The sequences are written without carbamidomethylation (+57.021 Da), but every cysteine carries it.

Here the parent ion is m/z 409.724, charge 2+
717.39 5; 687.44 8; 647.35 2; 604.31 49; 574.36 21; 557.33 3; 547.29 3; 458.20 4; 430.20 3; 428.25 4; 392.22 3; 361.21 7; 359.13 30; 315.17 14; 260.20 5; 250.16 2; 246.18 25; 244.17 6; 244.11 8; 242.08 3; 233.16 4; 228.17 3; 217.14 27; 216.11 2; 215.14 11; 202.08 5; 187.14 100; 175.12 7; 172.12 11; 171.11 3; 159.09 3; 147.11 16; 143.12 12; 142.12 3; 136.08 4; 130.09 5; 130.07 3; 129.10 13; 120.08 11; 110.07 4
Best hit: TLGWDVK - high, 99%
Modified residues: none
Molecular formula: C38H59N9O11
Monoisotopic mass: 817.4334 Da
Bond coverage: 6 of 6
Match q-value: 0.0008
From protein: Predicted tubulin-tyrosine ligase (A0A0F7SIZ8)
Taxon: Phaffia rhodozyma
Residues whose order the peaks leave open: none
Fragment assignments:
129.10	y1-18
130.09	y1-17
143.12	internal LG-28
147.11	y1
159.09	imm W
171.11	internal LG
187.14	a2
215.14	b2
216.11	internal GW-28
228.17	y2-18
244.11	internal GW
244.17	a3
246.18	y2
359.13	internal GWD
361.21	y3
458.20	internal GWDV
547.29	y4
604.31	y5
717.39	y6

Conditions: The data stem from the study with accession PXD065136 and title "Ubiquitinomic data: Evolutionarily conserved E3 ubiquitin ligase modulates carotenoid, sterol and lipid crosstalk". The sample comes from Phaffia rhodozyma. Sample details: strain: CBS 6938; genotype: wild type; material: cells; time: 12 h culture; extract: K-ε-GG ubiquitin remnant peptide enrichment. The digesting enzyme was trypsin. The peptide ions were fragmented by HCD; the mass spectrometer was Q Exactive HF-X.